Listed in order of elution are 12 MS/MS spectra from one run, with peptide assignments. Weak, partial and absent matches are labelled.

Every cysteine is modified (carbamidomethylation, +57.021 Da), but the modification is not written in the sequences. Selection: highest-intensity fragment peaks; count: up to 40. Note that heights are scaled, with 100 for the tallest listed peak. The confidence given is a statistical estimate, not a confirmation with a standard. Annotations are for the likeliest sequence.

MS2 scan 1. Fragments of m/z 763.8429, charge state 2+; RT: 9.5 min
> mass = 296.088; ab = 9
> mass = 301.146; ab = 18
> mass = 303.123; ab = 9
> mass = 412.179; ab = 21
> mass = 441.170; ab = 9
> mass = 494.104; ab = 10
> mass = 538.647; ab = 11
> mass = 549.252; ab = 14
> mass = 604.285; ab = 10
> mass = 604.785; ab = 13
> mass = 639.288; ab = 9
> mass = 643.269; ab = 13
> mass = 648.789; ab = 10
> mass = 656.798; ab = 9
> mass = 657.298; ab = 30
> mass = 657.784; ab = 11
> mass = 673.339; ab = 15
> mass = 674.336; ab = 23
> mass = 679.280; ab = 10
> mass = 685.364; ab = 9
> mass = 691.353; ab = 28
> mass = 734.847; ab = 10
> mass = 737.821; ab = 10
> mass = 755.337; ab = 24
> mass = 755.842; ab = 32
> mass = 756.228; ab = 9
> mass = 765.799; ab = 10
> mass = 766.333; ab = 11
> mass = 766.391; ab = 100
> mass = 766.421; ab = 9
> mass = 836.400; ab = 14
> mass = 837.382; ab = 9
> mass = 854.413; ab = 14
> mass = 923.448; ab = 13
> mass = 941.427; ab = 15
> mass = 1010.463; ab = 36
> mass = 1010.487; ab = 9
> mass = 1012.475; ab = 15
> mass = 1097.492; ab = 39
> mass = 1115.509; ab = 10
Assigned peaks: none made
Assignment: none found

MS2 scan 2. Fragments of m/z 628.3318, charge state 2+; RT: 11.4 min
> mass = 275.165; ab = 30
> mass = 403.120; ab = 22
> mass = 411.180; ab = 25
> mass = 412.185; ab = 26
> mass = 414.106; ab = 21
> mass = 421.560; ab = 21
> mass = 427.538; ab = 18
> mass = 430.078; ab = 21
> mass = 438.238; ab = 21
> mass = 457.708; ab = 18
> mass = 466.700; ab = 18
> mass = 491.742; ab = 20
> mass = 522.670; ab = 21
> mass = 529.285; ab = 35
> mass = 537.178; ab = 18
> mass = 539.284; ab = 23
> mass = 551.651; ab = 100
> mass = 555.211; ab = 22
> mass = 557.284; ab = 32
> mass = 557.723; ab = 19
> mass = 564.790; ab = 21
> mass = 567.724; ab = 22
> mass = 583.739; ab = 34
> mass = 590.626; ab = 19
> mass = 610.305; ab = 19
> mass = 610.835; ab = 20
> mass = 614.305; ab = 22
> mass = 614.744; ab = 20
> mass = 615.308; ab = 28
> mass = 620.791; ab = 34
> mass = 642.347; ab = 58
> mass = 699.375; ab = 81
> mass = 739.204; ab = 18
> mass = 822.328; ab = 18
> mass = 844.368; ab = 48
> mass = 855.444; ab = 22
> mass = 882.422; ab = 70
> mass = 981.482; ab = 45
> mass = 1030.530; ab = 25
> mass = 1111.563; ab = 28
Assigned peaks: 275.165 y2 | 557.284 b5 | 614.305 b6 | 642.347 y6 | 699.375 y7 | 882.422 b9 | 981.482 b10
Assignment: KGEELGPGNVQK
P(correct): 65%

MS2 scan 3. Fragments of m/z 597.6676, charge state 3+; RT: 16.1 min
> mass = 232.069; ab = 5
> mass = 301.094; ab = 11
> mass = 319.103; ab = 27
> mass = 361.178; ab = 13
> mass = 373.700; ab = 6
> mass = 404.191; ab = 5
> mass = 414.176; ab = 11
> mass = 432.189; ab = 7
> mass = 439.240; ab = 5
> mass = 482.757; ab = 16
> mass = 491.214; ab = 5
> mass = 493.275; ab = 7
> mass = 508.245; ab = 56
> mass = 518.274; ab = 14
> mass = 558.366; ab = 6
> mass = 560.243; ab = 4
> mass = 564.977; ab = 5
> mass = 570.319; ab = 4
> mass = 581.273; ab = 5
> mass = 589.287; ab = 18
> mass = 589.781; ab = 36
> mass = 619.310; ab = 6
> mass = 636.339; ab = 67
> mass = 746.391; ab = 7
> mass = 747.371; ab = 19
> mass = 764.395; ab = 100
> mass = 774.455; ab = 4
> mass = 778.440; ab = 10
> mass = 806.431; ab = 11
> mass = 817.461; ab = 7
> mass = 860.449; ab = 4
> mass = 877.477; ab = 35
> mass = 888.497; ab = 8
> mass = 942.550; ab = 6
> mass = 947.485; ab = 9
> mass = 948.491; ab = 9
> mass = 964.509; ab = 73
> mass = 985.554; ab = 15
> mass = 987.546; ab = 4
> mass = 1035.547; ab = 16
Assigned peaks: none made
Assignment: no confident match

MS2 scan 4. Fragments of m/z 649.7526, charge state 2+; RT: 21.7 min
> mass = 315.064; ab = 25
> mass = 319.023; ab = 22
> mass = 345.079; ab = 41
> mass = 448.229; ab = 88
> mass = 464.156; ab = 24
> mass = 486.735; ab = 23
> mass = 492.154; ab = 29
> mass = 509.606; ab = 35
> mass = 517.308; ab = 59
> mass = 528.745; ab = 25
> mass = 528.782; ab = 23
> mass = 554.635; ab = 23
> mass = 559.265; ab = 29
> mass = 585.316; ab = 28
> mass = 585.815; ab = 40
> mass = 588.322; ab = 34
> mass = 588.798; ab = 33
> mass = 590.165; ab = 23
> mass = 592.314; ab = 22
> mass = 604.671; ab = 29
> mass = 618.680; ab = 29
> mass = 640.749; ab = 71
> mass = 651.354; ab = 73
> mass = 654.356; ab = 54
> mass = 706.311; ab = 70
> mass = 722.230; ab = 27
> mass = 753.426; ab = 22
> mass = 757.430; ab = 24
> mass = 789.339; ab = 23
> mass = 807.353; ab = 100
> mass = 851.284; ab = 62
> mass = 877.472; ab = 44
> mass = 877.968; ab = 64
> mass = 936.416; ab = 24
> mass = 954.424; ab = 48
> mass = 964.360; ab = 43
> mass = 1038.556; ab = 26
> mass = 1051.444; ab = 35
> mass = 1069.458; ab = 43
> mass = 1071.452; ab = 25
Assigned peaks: 345.079 b3 | 448.229 y3 | 464.156 a4 | 492.154 b4 | 559.265 y4-H2O | 640.749 parent-H2O²⁺ | 706.311 y5 | 722.230 b6 | 789.339 y6-H2O | 807.353 y6 | 851.284 b7 | 936.416 y7-H2O | 954.424 y7 | 964.360 b8 | 1051.444 y8
Assignment: CSD[Dehydrated]FTEEICR
P(correct): 45%
Other possibilities: CS[Dehydrated]DFTEEICR, probability 40%
Localization is not certain.

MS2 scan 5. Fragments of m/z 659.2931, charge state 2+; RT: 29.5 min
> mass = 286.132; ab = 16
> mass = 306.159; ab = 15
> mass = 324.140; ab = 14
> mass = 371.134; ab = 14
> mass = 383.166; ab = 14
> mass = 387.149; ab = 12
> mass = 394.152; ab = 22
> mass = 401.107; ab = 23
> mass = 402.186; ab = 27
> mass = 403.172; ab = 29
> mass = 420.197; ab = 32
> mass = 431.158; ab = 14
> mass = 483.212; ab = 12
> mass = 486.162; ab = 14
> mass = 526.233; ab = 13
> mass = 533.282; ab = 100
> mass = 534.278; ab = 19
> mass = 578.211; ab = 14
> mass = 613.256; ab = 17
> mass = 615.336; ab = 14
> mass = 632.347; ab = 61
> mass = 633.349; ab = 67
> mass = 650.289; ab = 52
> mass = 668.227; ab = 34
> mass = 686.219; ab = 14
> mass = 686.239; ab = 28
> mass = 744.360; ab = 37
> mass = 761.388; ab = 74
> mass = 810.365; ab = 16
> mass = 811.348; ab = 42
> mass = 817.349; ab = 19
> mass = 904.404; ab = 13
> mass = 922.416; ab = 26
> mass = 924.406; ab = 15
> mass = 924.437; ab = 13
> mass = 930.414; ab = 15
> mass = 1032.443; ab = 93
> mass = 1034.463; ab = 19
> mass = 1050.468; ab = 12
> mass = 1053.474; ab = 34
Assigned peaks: 306.159 y2 | 402.186 y3-H2O | 403.172 y3-NH3 | 420.197 y3 | 533.282 y4 | 615.336 y5-NH3 | 632.347 y5 | 650.289 parent-H2O²⁺ | 668.227 b6-H2O | 686.239 b6 | 744.360 y6-NH3 | 761.388 y6 | 904.404 y7-NH3 | 1032.443 y8-H2O | 1050.468 y8
Assignment: [Glu->pyro-Glu]-EGVECEVINMR
P(correct): 70%

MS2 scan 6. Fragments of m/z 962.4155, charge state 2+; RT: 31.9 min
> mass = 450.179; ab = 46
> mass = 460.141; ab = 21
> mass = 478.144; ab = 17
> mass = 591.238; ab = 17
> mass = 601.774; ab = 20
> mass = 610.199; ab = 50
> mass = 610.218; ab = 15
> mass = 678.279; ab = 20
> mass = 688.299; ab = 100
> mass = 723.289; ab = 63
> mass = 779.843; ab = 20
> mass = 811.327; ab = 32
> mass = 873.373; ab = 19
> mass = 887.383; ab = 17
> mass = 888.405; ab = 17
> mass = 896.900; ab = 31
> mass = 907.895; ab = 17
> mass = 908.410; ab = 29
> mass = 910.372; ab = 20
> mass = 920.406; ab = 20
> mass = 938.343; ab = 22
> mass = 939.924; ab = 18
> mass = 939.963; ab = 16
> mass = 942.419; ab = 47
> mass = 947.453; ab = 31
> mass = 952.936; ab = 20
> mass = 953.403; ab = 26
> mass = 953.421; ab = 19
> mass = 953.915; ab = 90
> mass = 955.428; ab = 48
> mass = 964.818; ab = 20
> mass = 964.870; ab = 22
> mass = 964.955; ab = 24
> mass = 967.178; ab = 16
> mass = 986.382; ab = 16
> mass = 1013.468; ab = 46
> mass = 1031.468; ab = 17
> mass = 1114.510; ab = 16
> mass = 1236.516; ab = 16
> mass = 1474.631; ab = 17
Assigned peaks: 450.179 y4 | 610.218 y5 | 688.299 b5 | 723.289 y6 | 779.843 b13-NH3²⁺ | 887.383 b15-H2O²⁺ | 953.421 parent-H2O²⁺ | 953.915 parent-NH3²⁺ | 1013.468 b8 | 1114.510 b9 | 1236.516 y11 | 1474.631 b12
Assignment: LREECPLDTSLCTDTN
P(correct): 90%
Modified residues: only the fixed ones; Share of listed intensity explained: 41%

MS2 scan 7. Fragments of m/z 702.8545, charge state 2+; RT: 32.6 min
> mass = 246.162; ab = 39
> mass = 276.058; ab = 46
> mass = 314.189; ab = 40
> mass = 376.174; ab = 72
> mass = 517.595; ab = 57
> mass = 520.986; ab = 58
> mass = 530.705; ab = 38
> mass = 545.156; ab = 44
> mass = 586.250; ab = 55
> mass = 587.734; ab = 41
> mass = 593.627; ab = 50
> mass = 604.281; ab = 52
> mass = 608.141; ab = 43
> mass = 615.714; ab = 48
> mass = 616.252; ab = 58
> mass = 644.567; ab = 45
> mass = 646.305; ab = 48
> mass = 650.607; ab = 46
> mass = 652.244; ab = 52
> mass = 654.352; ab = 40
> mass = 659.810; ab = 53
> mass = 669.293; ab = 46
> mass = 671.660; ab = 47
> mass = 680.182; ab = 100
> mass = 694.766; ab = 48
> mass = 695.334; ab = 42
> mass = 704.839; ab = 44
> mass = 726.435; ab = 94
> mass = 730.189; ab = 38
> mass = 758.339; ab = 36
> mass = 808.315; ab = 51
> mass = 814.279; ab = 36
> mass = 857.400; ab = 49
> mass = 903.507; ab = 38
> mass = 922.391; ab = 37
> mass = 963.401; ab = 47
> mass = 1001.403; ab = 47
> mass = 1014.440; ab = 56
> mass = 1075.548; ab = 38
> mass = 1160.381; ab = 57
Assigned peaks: 726.435 b6 | 808.315 y6
Assignment: KELLLEECWGK
P(correct): 30%

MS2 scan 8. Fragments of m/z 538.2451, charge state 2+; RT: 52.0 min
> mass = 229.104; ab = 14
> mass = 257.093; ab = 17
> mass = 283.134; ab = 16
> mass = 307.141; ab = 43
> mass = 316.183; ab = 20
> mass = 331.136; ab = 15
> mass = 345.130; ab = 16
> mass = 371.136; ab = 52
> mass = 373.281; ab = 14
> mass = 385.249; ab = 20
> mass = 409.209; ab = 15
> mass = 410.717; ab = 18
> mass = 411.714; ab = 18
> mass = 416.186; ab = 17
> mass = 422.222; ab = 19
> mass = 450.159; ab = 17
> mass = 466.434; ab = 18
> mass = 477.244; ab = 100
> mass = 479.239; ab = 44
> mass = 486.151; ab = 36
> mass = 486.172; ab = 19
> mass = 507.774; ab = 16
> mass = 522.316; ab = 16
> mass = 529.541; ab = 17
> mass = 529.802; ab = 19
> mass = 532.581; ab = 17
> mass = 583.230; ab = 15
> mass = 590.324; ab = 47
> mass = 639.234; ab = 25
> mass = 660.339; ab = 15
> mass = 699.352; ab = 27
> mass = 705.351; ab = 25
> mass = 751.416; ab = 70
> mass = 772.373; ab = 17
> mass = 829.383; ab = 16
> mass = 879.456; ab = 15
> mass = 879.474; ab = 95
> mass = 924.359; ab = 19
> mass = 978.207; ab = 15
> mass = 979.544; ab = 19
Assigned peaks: 307.141 y2 | 371.136 b3 | 477.244 y4 | 486.172 b4 | 590.324 y5 | 639.234 b6-NH3 | 705.351 y6
Assignment: CLN[Ammonia-loss]DIGICK
P(correct): 50%

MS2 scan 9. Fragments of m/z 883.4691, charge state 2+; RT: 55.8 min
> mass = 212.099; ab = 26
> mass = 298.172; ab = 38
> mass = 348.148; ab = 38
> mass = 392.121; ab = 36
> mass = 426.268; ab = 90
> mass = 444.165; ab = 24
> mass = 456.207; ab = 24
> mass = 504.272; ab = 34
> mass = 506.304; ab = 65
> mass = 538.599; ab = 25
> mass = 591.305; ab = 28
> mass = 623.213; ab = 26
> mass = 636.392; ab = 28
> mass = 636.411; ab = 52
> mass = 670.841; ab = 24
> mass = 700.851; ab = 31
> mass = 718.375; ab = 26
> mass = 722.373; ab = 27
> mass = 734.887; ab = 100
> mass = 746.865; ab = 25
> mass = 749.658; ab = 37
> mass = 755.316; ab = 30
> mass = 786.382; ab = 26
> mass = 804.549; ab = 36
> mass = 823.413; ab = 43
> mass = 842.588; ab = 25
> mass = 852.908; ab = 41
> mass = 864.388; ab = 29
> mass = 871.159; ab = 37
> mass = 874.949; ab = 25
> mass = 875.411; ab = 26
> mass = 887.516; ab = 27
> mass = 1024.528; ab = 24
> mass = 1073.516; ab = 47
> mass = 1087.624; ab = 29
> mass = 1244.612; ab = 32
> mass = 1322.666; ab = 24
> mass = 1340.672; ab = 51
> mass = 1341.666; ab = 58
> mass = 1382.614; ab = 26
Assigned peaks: 298.172 b3 | 426.268 b4 | 506.304 y4 | 670.841 y12²⁺ | 722.373 y6 | 734.887 y13²⁺ | 823.413 y7 | 874.949 parent-NH3²⁺ | 1073.516 y9 | 1322.666 y12-H2O | 1340.672 y12 | 1341.666 y12 isotope
Assignment: PSLKPLGSYTTDFLAR
P(correct): 90%
Modified residues: none; Share of listed intensity explained: 41%

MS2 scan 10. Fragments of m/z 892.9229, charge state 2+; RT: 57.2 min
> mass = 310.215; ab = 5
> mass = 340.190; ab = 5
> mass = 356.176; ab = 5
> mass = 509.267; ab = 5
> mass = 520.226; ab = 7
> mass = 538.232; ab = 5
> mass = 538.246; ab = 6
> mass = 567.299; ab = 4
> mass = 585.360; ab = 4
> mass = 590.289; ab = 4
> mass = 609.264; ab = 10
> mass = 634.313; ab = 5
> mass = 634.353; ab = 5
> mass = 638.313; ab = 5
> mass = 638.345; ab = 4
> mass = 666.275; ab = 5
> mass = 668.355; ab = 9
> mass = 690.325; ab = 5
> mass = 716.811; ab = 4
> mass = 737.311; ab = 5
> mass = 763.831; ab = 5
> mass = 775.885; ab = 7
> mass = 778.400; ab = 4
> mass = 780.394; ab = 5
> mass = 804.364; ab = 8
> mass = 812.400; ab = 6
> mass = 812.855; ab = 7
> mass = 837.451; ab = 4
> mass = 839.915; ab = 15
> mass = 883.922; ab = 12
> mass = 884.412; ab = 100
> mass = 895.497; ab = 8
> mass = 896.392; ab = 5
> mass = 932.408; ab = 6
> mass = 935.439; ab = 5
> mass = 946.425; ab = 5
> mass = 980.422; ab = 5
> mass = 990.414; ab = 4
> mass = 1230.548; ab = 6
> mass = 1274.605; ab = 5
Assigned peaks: 538.246 b5-NH3 | 668.355 b6 | 778.400 b7-H2O | 804.364 y6 | 883.922 parent-H2O²⁺ | 884.412 parent-NH3²⁺ | 932.408 y7
Assignment: QPVTELQGQTDFEHR
P(correct): 55%

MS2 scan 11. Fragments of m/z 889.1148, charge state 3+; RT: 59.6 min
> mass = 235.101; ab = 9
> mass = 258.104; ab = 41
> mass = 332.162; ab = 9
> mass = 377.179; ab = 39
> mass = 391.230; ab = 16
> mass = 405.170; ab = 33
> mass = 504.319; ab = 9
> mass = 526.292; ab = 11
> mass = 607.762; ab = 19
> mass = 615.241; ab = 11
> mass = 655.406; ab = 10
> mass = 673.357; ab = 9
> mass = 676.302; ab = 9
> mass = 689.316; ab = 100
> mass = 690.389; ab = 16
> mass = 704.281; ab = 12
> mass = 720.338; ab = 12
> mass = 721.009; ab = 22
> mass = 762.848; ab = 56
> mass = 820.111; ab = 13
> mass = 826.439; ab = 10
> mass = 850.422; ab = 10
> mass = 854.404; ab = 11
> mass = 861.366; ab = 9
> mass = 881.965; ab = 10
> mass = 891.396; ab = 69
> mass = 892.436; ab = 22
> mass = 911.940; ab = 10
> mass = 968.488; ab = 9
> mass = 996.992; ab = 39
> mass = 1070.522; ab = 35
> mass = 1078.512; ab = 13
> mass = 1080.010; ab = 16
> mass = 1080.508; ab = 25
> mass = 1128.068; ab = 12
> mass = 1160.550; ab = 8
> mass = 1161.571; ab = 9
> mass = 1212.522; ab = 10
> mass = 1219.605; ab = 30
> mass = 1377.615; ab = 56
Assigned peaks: 526.292 b5 | 673.357 b6 | 826.439 b8-NH3 | 911.940 y18²⁺ | 968.488 y19²⁺ | 996.992 y20²⁺ | 1070.522 y21²⁺ | 1080.010 b22-NH3²⁺ | 1080.508 b22-NH3²⁺ isotope | 1219.605 y24²⁺
Assignment: VQGQLFGILT[Dehydrated]TAAQEGGHNDGVETIK
P(correct): 10%
Other possibilities: VQGQLFGILTT[Dehydrated]AAQEGGHNDGVETIK, probability 10%; VQGQLFGILTTAAQEGGHNDGVET[Dehydrated]IK, probability 5%
Localization is not certain.

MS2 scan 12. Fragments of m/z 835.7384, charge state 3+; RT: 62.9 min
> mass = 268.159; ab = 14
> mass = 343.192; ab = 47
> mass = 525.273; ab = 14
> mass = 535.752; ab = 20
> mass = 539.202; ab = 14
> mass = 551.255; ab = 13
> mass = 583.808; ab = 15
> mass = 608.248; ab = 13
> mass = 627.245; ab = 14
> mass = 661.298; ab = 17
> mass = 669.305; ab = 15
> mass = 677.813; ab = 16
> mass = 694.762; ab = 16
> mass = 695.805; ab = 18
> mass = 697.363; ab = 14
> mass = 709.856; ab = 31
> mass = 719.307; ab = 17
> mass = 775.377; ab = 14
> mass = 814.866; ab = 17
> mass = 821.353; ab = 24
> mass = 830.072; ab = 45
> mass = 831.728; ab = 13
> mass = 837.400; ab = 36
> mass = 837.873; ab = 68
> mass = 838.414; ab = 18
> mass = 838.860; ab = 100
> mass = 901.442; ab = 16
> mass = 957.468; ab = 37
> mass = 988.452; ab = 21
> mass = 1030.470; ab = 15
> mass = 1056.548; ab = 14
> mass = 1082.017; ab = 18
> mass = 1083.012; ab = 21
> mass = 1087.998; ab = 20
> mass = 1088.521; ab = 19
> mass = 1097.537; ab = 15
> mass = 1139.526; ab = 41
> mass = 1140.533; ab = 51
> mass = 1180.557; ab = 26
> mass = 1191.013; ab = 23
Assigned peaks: 343.192 b3 | 525.273 b5-H2O | 535.752 b11-NH3²⁺ | 583.808 y10-H2O²⁺ | 669.305 b7-H2O | 709.856 y12²⁺ | 830.072 parent-NH3³⁺ | 901.442 y16-NH3²⁺ | 957.468 y8 | 988.452 b10 | 1030.470 b19²⁺ | 1056.548 y9 | 1082.017 y20²⁺ | 1087.998 b20²⁺ | 1139.526 y21²⁺ | 1180.557 y22-NH3²⁺
Assignment: KVN[Deamidated]AEGSVDSVFSQVCTHLDALK
P(correct): 85%
Modified residues: deamidation on N3; Share of listed intensity explained: 40%

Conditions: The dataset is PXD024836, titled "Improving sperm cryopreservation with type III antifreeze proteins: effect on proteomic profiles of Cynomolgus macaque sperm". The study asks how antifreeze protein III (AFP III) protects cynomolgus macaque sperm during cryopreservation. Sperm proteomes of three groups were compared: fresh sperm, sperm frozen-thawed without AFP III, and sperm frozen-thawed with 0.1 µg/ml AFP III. Recorded for this sample: organism: Macaca fascicularis; material: sperm. Proteins were proteolysed with trypsin. Mass spectrometer used: timsTOF Pro.